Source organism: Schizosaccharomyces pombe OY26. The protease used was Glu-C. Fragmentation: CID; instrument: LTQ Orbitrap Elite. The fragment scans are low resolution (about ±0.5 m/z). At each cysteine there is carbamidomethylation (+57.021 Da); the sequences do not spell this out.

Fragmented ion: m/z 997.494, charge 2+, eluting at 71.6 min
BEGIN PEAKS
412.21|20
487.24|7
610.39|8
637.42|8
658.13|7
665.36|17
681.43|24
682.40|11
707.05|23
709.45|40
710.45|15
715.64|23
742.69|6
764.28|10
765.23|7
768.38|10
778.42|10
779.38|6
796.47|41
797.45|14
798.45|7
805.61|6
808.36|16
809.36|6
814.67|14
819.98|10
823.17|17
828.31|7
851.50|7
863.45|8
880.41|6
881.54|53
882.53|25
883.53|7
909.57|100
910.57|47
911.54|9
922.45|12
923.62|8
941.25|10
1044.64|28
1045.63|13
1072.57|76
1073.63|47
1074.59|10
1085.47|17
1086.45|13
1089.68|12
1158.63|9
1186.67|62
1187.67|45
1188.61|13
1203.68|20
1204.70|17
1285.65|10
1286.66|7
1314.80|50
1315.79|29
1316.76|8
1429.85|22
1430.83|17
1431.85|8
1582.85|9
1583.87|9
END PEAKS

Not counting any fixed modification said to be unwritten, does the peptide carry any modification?
Yes, the peptide carries acetylation on the N-terminus.

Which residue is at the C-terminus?
Glutamate, written E.

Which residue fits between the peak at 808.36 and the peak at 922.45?
The two peaks differ by 114.09; this matches asparagine (N), residue mass 114.04.

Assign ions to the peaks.
y8 at 808.36; y9 at 922.45; y10 at 1085.47; y12 at 1285.65; y15 at 1582.85; y18^2 at 941.25; b4 at 412.21; b6 at 610.39; b7 at 709.45; b8 at 796.47; b9 at 909.57; b10 at 1072.57; b11 at 1186.67; b12 at 1314.80; b12^2 at 658.13; b13 at 1429.85; b13^2 at 715.64; b17^2 at 880.41; b8-18 at 778.42; a7 at 681.43; a8 at 768.38; a9 at 881.54; a10 at 1044.64; a11 at 1158.63; b7 iso1 at 710.45; b8 iso1 at 797.45; y8 iso1 at 809.36; b9 iso1 at 910.57; y9 iso1 at 923.62; b10 iso1 at 1073.63; y10 iso1 at 1086.45; b11 iso1 at 1187.67; y12 iso1 at 1286.66; b12 iso1 at 1315.79; b13 iso1 at 1430.83; y15 iso1 at 1583.87

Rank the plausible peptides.
(+42.01)-AAARPTVSIYNKDGSVSSE, probability 99%

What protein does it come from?
Large ribosomal subunit protein uL4B (rpl401, Q9P784), residues 2 to 20.

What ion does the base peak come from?
Identity of m/z 909.57: b9 - the first 9 residues (AAARPTVSI), charge 1+.

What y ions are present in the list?
y8, y9, y10, y12, y15 and y18.

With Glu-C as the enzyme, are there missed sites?
Zero missed sites.